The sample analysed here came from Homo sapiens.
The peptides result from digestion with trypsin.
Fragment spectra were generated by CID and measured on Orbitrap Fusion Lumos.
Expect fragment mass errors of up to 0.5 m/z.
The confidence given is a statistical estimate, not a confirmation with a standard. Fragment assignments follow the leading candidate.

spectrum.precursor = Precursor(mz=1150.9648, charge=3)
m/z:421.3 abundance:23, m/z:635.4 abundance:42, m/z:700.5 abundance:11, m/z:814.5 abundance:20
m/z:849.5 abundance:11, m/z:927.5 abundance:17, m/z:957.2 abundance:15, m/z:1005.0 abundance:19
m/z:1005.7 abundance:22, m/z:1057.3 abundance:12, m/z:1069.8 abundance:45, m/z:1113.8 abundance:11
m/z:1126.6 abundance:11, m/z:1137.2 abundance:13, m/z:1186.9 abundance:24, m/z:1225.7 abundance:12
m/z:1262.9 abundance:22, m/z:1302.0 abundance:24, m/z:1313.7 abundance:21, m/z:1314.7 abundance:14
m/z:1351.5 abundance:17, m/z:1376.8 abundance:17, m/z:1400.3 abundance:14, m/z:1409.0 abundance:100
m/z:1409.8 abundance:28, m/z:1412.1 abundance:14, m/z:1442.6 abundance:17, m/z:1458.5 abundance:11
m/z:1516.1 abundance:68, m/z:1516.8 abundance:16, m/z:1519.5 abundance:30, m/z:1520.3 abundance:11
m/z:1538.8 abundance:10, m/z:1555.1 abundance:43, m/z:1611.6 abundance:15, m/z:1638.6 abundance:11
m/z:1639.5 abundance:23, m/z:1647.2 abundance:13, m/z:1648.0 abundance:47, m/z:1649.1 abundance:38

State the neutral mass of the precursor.
3449.873 Da, i.e. (m/z − 1.00728) × 3.

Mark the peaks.
y(3) 421.3; y(5) 635.4; y(7) 849.5; y(11) 1313.7; y(12) 1442.6; y(14)^2+ 957.2; y(16)^2+ 1057.3; y(17)^2+ 1113.8; y(20)^2+ 1262.9; y(23)^2+ 1412.1; y(25)^2+ 1519.5; y(26)^2+ 1555.1; b(5) 700.5; b(6) 814.5; b(7) 927.5; b(9) 1126.6; b(10) 1225.7; b(13) 1538.8; b(15)^2+ 1005.0; b(16)^2+ 1069.8; b(18)^2+ 1186.9; b(20)^2+ 1302.0; b(21)^2+ 1351.5; b(22)^2+ 1409.0; b(23)^2+ 1458.5; b(24)^2+ 1516.1; y(11) isotope 1314.7

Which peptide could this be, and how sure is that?
(+229.16)-LASQANIAQVLAELK(+229.16)EYATEVDVDFVR
Confidence: secure
Next best: -